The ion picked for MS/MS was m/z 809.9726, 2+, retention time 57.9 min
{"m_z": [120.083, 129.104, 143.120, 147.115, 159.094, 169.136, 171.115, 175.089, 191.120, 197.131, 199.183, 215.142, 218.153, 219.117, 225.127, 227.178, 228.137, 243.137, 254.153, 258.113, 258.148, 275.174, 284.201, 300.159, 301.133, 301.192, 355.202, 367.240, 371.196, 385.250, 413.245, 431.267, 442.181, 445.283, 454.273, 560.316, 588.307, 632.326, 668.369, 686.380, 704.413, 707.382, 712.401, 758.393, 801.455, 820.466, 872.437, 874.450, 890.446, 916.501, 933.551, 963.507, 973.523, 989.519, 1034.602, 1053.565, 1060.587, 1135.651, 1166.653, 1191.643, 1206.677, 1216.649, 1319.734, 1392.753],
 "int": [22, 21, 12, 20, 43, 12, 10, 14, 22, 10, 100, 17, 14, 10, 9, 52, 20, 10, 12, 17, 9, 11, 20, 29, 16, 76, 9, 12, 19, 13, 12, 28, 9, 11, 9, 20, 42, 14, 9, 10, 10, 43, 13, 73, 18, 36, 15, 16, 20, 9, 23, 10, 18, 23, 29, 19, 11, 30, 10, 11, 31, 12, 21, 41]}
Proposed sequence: ILGEATTLIFEGVQK (confidence 0.90)
Chemical formula: C74H123N17O23
Calculated mass: 1617.8978 Da
Precursor error: +20.3 ppm
Bond coverage: 12 of 14
From protein: ABC transporter ATP-binding protein (RAK27_01380, A0AAW9JUH4)
Taxon: Carnobacterium maltaromaticum
Measured neutral mass: 1617.931 Da
Order not shown by the fragments: G12-V13
Fragment assignments: 120.083 (imm F) | 129.104 (y1-H2O) | 143.120 (internal-LG-CO) | 147.115 (y1) | 171.115 (internal-LG) | 197.131 (internal-TL-H2O) | 199.183 (a2) | 215.142 (internal-TL) | 227.178 (b2) | 228.137 (internal-VQ) | 258.113 (internal-GEA) | 258.148 (y2-NH3) | 275.174 (y2) | 284.201 (b3) | 300.159 (internal-LGE) | 371.196 (internal-LGEA) | 385.250 (a4) | 413.245 (b4) | 431.267 (y4) | 560.316 (y5) | 668.369 (y12^2) | 686.380 (b7) | 707.382 (y6) | 801.455 (p-NH3^2) | 820.466 (y7) | 933.551 (y8) | 1034.602 (y9) | 1135.651 (y10) | 1206.677 (y11) | 1392.753 (y13)

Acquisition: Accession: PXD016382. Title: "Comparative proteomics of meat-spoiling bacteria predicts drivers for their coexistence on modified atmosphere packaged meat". The sample: material: bacterial cells; medium: meat simulation medium; time: exponential growth phase. The peptides result from digestion with trypsin. Instrument and fragmentation method: Q Exactive HF-X, HCD.